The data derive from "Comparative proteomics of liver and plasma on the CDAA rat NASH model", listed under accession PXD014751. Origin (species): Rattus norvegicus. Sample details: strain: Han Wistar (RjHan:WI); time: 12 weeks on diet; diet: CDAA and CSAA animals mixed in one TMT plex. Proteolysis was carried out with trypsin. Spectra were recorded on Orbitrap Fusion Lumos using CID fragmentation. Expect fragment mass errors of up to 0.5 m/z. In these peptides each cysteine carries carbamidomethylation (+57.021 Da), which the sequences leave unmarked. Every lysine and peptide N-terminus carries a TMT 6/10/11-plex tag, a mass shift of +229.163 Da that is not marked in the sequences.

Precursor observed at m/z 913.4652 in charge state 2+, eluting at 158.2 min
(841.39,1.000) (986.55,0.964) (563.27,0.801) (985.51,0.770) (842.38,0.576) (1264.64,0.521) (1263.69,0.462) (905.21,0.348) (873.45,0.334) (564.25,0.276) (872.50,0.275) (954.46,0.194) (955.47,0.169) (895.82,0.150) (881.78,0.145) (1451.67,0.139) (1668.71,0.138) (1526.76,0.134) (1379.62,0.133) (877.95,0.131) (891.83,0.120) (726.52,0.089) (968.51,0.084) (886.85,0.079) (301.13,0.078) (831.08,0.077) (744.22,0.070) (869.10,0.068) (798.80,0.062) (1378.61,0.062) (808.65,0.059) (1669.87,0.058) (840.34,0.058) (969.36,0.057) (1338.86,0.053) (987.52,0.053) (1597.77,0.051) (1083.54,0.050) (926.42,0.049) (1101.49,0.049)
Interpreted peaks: 872.50 -> y8, 985.51 -> y9, 1263.69 -> y11, 1378.61 -> y12, 301.13 -> b1, 563.27 -> b3, 726.52 -> b4, 841.39 -> b5, 954.46 -> b6, 968.51 -> y9-NH3, 1083.54 -> y10-NH3, 926.42 -> a6, 564.25 -> b3 isotope, 842.38 -> b5 isotope, 969.36 -> y9-NH3 isotope
Potential peptides:
1. AFDYDLPTGQISNR 0.90
Molecular formula: C78[13C]4H125N20[15N]O26 | Bonds covered: 6 of 13 | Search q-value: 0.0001 | Measured neutral mass: 1824.916 Da